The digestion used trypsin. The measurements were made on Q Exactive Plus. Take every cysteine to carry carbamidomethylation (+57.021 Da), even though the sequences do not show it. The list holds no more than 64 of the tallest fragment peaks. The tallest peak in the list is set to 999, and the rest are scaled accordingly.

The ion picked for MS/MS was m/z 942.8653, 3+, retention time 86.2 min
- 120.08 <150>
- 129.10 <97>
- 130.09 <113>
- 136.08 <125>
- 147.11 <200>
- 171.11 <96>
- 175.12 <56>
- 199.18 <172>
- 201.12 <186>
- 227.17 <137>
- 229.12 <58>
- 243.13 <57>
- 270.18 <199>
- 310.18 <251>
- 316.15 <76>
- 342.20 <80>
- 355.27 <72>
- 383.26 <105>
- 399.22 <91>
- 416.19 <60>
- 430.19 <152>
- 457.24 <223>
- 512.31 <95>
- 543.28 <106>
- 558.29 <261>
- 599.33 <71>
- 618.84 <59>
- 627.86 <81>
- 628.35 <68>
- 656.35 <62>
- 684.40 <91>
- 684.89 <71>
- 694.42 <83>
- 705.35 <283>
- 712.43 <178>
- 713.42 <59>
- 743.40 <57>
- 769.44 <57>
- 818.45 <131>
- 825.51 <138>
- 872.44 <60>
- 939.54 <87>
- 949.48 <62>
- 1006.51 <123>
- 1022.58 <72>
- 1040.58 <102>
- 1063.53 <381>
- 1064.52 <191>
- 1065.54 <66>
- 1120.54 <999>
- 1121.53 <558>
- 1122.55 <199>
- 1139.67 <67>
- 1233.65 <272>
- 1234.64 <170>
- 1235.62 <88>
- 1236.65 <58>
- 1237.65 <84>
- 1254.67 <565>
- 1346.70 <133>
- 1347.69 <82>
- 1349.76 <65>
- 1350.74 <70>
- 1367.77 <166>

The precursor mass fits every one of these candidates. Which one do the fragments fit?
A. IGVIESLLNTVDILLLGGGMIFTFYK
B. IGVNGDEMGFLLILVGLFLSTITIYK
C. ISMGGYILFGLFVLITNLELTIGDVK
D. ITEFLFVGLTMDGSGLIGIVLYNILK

Answer: A
Matched b and y ions by option: 24 for A, 4 for B, 2 for C and 1 for D.

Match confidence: near certain
Ion assignments: {"147.11": "y1 +K", "310.18": "y2 +Y", "457.24": "y3 +F", "558.29": "y4 +T", "705.35": "y5 +F", "818.45": "y6 +I", "949.48": "y7 +M", "1006.51": "y8 +G", "1063.53": "y9 +G", "1120.54": "y10 +G", "1233.65": "y11 +L", "1346.70": "y12 +L", "171.11": "b2 +IG", "270.18": "b3 +V", "383.26": "b4 +I", "512.31": "b5 +E", "599.33": "b6 +S", "712.43": "b7 +L", "825.51": "b8 +L", "939.54": "b9 +N", "1040.58": "b10 +T", "1139.67": "b11 +V", "1254.67": "b12 +D", "1367.77": "b13 +I", "129.10": "y1-H2O", "130.09": "y1-NH3", "694.42": "b7-H2O", "1022.58": "b10-H2O", "1236.65": "b12-H2O", "1237.65": "b12-NH3", "1349.76": "b13-H2O", "1350.74": "b13-NH3", "199.18": "internal LL-CO", "201.12": "internal SL", "227.17": "internal LL", "229.12": "internal DI", "243.13": "internal IE", "342.20": "internal VIE", "399.22": "internal GVIE", "430.19": "internal NTVD", "120.08": "immonium F", "136.08": "immonium Y"}